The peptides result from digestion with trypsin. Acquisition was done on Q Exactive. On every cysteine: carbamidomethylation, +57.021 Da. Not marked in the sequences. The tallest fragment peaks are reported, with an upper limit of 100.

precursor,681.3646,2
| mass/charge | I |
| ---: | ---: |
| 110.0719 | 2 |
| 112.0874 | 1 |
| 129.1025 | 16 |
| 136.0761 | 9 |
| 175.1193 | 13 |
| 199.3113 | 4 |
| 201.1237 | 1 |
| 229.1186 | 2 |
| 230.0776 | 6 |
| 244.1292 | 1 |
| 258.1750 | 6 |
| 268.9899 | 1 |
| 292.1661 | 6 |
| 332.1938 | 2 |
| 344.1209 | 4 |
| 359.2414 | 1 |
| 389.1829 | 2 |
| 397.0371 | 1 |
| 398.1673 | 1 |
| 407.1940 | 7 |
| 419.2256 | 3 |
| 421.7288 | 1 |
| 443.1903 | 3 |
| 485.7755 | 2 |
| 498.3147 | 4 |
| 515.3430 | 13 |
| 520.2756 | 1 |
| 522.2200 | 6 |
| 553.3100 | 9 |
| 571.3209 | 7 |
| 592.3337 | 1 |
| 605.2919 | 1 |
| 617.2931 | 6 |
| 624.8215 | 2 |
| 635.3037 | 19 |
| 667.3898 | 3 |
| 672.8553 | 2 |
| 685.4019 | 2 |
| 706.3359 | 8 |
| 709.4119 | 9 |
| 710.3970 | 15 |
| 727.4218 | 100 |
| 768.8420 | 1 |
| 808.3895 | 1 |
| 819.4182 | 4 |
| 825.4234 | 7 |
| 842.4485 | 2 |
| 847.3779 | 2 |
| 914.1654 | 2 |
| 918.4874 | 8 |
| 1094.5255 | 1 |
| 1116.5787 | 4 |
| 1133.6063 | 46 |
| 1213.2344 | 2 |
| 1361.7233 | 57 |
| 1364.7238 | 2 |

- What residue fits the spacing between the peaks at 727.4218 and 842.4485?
  A residue mass of 115.0269, that of aspartate (D), matches the observed gap of 115.0267.

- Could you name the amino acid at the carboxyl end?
  That is arginine (R).

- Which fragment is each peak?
  y1 +R at 175.1193, y4 +ALR at 515.3430, y6 +PD at 727.4218, y7 +D at 842.4485, y7^2+ at 421.7288, y8^2+ +K at 485.7755, y9 +Y at 1133.6063, y10^2+ +D at 624.8215, b2 +ID at 229.1186, b4 +YK at 520.2756, b5 +D at 635.3037, b7 +PD at 847.3779, y4-NH3 at 498.3147, y6-H2O at 709.4119, y6-NH3 at 710.3970, y7-NH3 at 825.4234, y9-NH3 at 1116.5787, b5-H2O at 617.2931, a2 at 201.1237, precursor-NH3^2+ at 672.8553, precursor at 1361.7233, int KD at 244.1292, int YK at 292.1661, int DYK at 407.1940, int DYKD at 522.2200, int PDALR at 553.3100, immonium R-NH3 at 112.0874, immonium Y at 136.0761

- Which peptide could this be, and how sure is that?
  IDYKDPDALRR (prob. 0.99)

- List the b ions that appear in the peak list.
  b2, b4, b5 and b7.

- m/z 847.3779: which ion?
  The peak at m/z 847.3779 is assigned to b7, which represents the first 7 residues (IDYKDPD), charge 1+.